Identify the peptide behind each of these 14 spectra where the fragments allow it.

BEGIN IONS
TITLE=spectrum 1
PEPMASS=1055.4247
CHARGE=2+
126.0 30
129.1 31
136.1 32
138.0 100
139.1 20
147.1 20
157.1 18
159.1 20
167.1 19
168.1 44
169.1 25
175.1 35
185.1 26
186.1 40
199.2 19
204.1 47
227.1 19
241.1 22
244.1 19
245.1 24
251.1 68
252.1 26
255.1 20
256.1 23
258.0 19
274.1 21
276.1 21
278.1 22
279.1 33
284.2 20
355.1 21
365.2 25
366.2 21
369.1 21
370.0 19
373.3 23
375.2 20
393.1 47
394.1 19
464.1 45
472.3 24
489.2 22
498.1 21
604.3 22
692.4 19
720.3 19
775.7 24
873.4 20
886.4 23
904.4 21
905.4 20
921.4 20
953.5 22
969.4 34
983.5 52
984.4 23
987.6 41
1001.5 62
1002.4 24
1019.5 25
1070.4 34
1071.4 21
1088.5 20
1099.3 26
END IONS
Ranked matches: unknown

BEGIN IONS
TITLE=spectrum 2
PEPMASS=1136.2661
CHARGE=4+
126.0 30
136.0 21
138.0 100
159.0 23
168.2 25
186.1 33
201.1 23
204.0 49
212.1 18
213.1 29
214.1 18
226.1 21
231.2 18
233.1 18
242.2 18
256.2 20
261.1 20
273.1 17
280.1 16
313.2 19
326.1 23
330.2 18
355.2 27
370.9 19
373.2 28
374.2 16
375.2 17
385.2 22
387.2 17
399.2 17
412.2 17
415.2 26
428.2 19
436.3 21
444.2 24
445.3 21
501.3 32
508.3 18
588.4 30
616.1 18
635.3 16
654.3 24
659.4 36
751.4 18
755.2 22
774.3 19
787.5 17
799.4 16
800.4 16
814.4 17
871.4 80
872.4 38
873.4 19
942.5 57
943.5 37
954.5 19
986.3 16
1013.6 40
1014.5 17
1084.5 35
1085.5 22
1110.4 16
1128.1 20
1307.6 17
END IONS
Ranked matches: unknown

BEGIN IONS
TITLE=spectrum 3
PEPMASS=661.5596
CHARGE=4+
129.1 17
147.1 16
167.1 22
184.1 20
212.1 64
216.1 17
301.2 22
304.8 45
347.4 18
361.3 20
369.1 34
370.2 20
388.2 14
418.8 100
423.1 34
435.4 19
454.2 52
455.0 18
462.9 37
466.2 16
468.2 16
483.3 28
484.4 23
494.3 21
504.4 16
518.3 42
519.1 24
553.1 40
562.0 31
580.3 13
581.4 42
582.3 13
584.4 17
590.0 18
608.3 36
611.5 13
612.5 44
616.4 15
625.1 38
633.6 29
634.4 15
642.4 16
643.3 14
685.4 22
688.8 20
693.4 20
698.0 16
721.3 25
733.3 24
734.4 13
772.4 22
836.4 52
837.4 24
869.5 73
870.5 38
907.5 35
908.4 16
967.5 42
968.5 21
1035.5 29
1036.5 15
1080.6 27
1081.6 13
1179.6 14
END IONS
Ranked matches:
1) REHANIDAQSGSQAPNPSTTIS(ph)PGK (confidence 0.95)
Ions assigned:
b7^2+: 418.8
b3^2+: 212.1
b8^2+: 454.2
b7: 836.4
b5^2+: 304.8
b9^2+: 518.3
y9: 967.5
y5: 581.4
b12-H2O^2+ or y12^2+: 625.1
b5: 608.3
b8: 907.5
b3 or b12^3+: 423.1
b10^2+: 562.0
b9: 1035.5
y5-H3PO4: 483.3
y11-H3PO4: 1080.6
b6: 721.3
b7 M+1: 837.4
b14^2+ or y14^2+: 733.3
y8-H3PO4: 772.4
y3: 301.2
y7-H3PO4: 685.4
b4: 494.3
y9 M+1: 968.5
b6^2+: 361.3
a6: 693.4
y9-H3PO4^2+: 435.4
y6-H3PO4: 584.4
a1 or y1-H2O: 129.1
b8 M+1: 908.4
b13^2+: 698.0
y4: 468.2
y1: 147.1
y12-H2O^2+: 616.4
b9 M+1: 1036.5
b11 or y23^2+: 1179.6
y5 M+1: 582.3
a5: 580.3

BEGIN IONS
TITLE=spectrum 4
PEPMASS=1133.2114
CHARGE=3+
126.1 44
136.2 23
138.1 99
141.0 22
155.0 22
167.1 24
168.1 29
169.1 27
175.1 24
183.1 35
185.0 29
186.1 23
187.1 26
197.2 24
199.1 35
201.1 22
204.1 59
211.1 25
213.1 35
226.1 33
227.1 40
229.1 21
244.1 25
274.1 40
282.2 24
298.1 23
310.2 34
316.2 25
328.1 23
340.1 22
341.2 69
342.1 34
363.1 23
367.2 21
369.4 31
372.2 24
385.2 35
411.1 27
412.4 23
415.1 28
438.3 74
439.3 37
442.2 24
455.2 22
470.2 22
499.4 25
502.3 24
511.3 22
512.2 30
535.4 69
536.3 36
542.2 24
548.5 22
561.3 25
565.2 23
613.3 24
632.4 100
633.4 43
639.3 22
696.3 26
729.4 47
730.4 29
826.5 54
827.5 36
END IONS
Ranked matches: none found

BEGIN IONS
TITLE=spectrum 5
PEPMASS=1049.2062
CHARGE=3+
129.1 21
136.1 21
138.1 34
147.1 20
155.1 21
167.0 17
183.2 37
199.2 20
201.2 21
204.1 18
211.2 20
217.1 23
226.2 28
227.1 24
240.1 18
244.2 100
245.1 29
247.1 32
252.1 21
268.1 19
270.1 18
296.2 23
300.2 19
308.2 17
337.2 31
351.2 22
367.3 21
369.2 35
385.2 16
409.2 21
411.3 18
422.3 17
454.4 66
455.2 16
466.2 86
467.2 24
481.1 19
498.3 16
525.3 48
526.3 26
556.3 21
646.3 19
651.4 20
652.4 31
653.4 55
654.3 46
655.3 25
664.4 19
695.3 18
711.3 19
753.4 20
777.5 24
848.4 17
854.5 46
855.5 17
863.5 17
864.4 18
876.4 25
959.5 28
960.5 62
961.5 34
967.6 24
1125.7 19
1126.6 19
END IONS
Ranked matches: unknown

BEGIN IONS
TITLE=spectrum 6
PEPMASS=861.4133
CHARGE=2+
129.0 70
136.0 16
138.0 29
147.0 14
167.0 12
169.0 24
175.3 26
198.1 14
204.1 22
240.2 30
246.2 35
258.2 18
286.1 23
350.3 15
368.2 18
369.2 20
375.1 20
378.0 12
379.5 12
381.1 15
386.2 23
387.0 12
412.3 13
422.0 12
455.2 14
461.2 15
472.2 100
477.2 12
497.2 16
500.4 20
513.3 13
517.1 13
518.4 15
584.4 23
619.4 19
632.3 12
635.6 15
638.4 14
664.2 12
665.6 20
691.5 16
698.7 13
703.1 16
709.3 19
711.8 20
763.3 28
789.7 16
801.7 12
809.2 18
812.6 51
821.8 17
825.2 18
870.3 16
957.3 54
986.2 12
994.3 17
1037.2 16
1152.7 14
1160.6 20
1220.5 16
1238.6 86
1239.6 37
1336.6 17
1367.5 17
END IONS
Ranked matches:
1) KKEPAISS(ph)QNSPEAR (confidence 0.55)
2) KKEPAISSQNS(ph)PEAR (confidence 0.45)
The fragments leave the site open.
Ions assigned for the leading candidate:
y4: 472.2
y12-H3PO4: 1238.6
y9-H3PO4: 957.3
precursor-H3PO4^2+: 812.6
y2: 246.2
b2-NH3: 240.2
y1: 175.3
b3: 386.2
y3: 375.1
b3-NH3: 369.2
b3-H2O: 368.2
y13-H3PO4: 1367.5
y12: 1336.6
y8-H3PO4: 870.3
b11-H3PO4: 1152.7
a4 or y4-NH3: 455.2
b8-H3PO4^2+: 412.3

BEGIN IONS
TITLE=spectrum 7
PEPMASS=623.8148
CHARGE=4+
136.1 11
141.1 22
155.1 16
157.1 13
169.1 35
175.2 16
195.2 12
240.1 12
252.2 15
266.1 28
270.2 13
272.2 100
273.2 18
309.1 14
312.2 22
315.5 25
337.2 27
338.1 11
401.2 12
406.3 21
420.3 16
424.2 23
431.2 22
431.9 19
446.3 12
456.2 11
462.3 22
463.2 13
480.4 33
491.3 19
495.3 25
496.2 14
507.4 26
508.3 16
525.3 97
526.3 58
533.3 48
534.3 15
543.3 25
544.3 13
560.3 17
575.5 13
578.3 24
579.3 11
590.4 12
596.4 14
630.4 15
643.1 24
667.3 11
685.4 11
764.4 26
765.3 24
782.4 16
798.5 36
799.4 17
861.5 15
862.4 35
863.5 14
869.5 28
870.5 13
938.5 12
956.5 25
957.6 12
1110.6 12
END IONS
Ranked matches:
1) APPGPLPPAASPGPPAASPPAAPSS(ph)PR (confidence 0.80)
2) APPGPLPPAASPGPPAASPPAAPS(ph)SPR (confidence 0.15)
The fragments leave the site open.
Ions assigned for the leading candidate:
y2: 272.2
y5-H3PO4: 525.3
b6: 533.3
b9: 798.5
y8: 862.4
b2: 169.1
y9^2+: 480.4
b10: 869.5
b3: 266.1
y8-H3PO4: 764.4
b11: 956.5
y7: 765.3
y14-H3PO4^2+ or y13^2+: 643.1
a2: 141.1
y5^2+: 312.2
y8^2+: 431.9
b9 M+1: 799.4
b5: 420.3
y1: 175.2
y9-H3PO4: 861.5
b6 M+1: 534.3
b7: 630.4
y6-H3PO4: 596.4
y8 M+1: 863.5
b10 M+1: 870.5
y1-H2O: 157.1
b11 M+1: 957.6
b11-H2O: 938.5
b13: 1110.6
y7-H3PO4: 667.3

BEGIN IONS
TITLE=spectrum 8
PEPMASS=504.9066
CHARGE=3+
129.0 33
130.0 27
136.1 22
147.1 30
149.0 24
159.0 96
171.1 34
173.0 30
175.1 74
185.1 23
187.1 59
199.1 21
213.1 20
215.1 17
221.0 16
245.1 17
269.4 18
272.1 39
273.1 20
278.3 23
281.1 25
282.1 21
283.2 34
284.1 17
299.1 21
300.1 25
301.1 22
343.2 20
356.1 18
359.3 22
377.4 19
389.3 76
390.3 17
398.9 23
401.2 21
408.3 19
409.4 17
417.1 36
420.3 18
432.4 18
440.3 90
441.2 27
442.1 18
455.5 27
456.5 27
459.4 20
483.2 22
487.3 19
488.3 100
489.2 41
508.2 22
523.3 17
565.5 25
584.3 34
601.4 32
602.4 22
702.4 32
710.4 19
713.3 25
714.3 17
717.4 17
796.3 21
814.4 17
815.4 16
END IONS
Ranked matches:
1) RQES(ph)TETLVVDR (confidence 0.45)
2) RQEST(ph)ETLVVDR (confidence 0.35)
3) RQESTET(ph)LVVDR (confidence 0.15)
The fragments leave the site open.
Ions assigned for the leading candidate:
y4: 488.3
y3: 389.3
y1: 175.1
y4 M+1: 489.2
b5-H3PO4 or y5-NH3: 584.3
a1: 129.0
y6: 702.4
y5: 601.4
b6-H3PO4: 713.3
b4-H3PO4: 483.2
y7-NH3 or b7-H3PO4: 814.4
y3 M+1: 390.3

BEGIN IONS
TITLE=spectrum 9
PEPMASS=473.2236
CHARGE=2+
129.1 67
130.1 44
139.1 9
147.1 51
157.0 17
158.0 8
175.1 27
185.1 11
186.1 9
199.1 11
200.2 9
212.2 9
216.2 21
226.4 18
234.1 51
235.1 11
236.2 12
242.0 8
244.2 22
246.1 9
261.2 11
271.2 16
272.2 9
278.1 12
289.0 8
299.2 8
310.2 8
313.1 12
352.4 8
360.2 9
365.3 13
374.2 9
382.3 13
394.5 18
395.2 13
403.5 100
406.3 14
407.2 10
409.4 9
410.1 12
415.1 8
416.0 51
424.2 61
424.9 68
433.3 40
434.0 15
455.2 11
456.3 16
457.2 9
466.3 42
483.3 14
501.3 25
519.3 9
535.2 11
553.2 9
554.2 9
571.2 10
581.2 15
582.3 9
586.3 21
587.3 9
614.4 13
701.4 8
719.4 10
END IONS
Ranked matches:
1) RSS(ph)STISK (confidence 0.60)
2) RS(ph)SSTISK (confidence 0.20)
3) RSSS(ph)TISK (confidence 0.10)
4) RSSST(ph)ISK (confidence 0.05)
The fragments leave the site open.
Ions assigned for the leading candidate:
a1: 129.1
precursor-H3PO4^2+: 424.2
y1: 147.1
y2: 234.1
b5-H3PO4: 501.3
b2: 244.2
a2 or y2-H2O: 216.2
b5-H2O: 581.2
b6-H3PO4: 614.4
b3-H3PO4: 313.1
y5: 535.2
b7-H3PO4: 701.4

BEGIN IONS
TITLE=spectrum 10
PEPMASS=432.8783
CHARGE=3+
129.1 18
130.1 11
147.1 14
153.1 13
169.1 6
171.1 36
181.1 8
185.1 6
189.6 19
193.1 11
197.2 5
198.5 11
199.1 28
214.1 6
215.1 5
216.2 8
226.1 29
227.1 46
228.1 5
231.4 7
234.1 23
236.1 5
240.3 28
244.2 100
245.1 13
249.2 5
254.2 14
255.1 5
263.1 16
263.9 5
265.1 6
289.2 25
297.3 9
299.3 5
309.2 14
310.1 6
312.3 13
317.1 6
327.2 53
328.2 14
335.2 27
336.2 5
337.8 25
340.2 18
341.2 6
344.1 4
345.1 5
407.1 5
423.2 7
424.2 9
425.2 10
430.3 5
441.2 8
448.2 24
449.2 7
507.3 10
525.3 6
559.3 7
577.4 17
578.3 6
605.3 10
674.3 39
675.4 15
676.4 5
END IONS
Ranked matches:
1) RSTPT(ph)PELTSK (confidence 0.60)
2) RST(ph)PTPELTSK (confidence 0.30)
3) RS(ph)TPTPELTSK (confidence 0.10)
The fragments leave the site open.
Ions assigned for the leading candidate:
b2: 244.2
b3-H2O: 327.2
b2-NH3: 227.1
y6: 674.3
b2-H2O: 226.1
y3: 335.2
y5^2+: 289.2
y6^2+: 337.8
y4: 448.2
y2: 234.1
a1 or y1-H2O: 129.1
y5: 577.4
b5-H3PO4^2+: 263.1
y6 M+1: 675.4
y1: 147.1
b5^2+: 312.3
b7^2+ or b4-NH3: 425.2
b4-H2O: 424.2
y4 M+1: 449.2
y5 M+1: 578.3
b5-H3PO4: 525.3
b3: 345.1
y4-H2O: 430.3

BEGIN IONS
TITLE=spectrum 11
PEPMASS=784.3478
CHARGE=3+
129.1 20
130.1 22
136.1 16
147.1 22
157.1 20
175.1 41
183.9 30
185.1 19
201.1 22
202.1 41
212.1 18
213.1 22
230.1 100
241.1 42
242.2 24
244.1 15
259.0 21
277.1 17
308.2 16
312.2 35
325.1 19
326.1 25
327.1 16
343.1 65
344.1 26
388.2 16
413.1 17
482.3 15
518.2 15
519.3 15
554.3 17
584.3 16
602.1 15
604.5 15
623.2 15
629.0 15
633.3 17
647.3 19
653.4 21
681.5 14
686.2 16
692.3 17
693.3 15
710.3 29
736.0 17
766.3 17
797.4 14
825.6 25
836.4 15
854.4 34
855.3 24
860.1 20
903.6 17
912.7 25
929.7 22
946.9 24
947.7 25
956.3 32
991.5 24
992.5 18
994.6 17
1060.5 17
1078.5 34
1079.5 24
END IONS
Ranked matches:
1) NDLSSSSGSLNLSHGSSS(ph)LEHR (confidence 0.80)
2) NDLSSSSGSLNLSHGSS(ph)SLEHR (confidence 0.15)
3) NDLSSSSGSLNLSHGS(ph)SSLEHR (confidence 0.05)
The fragments leave the site open.
Ions assigned for the leading candidate:
b2: 230.1
b3: 343.1
y1: 175.1
a2: 202.1
y2: 312.2
y10-H3PO4: 1078.5
y8-H3PO4: 854.4
b19^2+ or y19-H3PO4^2+: 956.3
y16-H3PO4^2+: 825.6
b3-NH3: 326.1
y9-H3PO4: 991.5
y10-H3PO4 M+1: 1079.5
b2-NH3: 213.1
y12-H3PO4^2+: 653.4
y1-H2O or y2^2+: 157.1
b3-H2O: 325.1
b2-H2O: 212.1
y9-H3PO4 M+1: 992.5
y4: 554.3
b4-NH3: 413.1
y7-H3PO4: 797.4

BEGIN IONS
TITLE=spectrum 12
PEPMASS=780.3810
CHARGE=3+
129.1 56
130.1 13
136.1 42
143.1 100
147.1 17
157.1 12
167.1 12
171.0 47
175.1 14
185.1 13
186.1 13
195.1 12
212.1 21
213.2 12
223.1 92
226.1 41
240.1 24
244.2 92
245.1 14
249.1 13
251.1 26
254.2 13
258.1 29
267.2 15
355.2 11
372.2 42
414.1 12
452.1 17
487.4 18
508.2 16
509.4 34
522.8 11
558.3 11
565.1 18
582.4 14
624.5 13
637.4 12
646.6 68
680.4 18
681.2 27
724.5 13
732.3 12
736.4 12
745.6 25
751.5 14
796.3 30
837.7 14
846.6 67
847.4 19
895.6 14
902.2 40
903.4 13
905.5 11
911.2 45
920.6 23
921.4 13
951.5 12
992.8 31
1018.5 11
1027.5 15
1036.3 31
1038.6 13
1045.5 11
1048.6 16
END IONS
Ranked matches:
1) GLSYETTES(ph)PRPVGQVADKPK (confidence 0.95)
Ions assigned:
a2: 143.1
y2: 244.2
y12^2+: 646.6
y16-H3PO4^2+: 846.6
y1-H2O: 129.1
b2: 171.0
y17-H3PO4^2+: 911.2
imm. Y: 136.1
y3: 372.2
y2-H2O: 226.1
y18-H3PO4^2+: 992.8
y19-H3PO4^2+: 1036.3
b3: 258.1
y14-H3PO4^2+: 745.6
b3-H2O: 240.1
y1: 147.1
b19^2+: 1048.6
y16^2+: 895.6
y10: 1038.6
y5: 558.3

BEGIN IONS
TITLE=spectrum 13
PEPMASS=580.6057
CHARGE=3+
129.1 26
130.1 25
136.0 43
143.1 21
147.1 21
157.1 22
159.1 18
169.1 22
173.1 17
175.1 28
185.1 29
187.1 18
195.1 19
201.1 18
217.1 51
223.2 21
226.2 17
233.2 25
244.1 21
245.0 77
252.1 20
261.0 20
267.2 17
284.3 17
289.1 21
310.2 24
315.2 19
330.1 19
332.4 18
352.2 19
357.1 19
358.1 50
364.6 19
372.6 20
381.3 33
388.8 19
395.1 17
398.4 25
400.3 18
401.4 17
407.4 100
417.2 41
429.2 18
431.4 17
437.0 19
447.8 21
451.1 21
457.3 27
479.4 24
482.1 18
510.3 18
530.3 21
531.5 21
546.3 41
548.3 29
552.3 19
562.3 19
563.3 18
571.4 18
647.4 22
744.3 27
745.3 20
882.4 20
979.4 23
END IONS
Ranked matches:
1) STPFIVPSS(ph)PTEQGGR (confidence 0.75)
2) STPFIVPS(ph)SPTEQGGR (confidence 0.20)
The fragments leave the site open.
Ions assigned for the leading candidate:
y8-H3PO4^2+: 407.4
b4^2+: 217.1
y5 or b5: 546.3
y4: 417.2
y1: 175.1
y7: 744.3
y1-H2O: 157.1
y6: 647.4
y3: 289.1

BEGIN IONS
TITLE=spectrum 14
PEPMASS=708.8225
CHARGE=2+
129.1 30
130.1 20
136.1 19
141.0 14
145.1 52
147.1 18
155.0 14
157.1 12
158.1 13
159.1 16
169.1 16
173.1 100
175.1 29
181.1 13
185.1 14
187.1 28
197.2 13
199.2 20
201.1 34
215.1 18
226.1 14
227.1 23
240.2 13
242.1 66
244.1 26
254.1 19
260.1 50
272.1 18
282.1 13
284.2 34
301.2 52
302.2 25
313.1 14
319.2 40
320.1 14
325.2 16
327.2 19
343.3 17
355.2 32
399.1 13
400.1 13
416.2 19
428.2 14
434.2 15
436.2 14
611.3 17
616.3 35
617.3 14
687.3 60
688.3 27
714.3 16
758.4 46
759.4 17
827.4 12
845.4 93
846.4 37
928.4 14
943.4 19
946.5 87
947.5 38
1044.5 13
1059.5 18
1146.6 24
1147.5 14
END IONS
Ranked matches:
1) TASLTSAAS(ph)IDGSR (confidence 0.75)
2) TASLTSAASIDGS(ph)R (confidence 0.20)
The fragments leave the site open.
Ions assigned for the leading candidate:
b2: 173.1
y9-H3PO4: 845.4
y10-H3PO4: 946.5
b3-H2O: 242.1
y7-H3PO4: 687.3
a2: 145.1
b3: 260.1
y8-H3PO4: 758.4
y3: 319.2
y10-H3PO4 M+1: 947.5
y9-H3PO4 M+1: 846.4
y6-H3PO4: 616.3
b4-H2O: 355.2
y1: 175.1
y7-H3PO4 M+1: 688.3
y2-H2O: 244.1
y12-H3PO4: 1146.6
y9: 943.4
y4-H2O: 416.2
y11-H3PO4: 1059.5
y8-H3PO4 M+1: 759.4
y6: 714.3
y4: 434.2
y12-H3PO4 M+1: 1147.5
b2-H2O: 155.0
y6-H3PO4 M+1: 617.3
y1-NH3: 158.1
y10: 1044.5
y1-H2O: 157.1

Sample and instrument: The biological source of the sample is Mus musculus. The peptides were measured on Orbitrap Fusion Lumos. Fragment m/z values are accurate only to about 0.5.